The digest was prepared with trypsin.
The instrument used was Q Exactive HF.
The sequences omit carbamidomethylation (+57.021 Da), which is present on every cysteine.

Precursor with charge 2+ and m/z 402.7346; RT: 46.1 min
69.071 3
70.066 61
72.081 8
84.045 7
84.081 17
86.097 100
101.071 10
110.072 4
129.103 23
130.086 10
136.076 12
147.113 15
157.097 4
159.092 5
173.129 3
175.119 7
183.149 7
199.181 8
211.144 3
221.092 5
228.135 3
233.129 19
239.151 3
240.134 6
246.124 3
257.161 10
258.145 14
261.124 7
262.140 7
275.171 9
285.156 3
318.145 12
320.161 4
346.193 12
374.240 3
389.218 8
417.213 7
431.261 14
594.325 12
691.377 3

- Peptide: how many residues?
  7 residues.

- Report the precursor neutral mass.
  Computed: 803.455 Da. Method: (m/z − 1.00728) × 2.

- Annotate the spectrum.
  y1 = 147.113, y2 = 275.171, y3 = 374.240, y4 = 431.261, y5 = 594.325, y6 = 691.377, y6 2+ = 346.193, b2 = 211.144, y1-H2O = 129.103, y1-NH3 = 130.086, y2-H2O = 257.161, y2-NH3 = 258.145, a2 = 183.149, int. GV = 157.097, int. YG = 221.092, int. VQ = 228.135, int. PY-CO = 233.129, int. PY = 261.124, int. GVQ = 285.156, int. PYG = 318.145, int. YGV = 320.161, int. PYGV = 417.213, imm(P) = 70.066, imm(V) = 72.081, imm(Q-NH3) = 84.045, imm(K-NH3) = 84.081, imm(L/I) = 86.097, imm(Q) = 101.071, imm(Y) = 136.076

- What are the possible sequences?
  LPYGVQK (very high)

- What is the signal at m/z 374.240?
  m/z 374.240 is assigned as y3, that is, the last 3 residues (VQK), charge 1+.

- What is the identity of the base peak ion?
  The peak at m/z 86.097 belongs to imm(L/I), i.e. the immonium ion of leucine or isoleucine.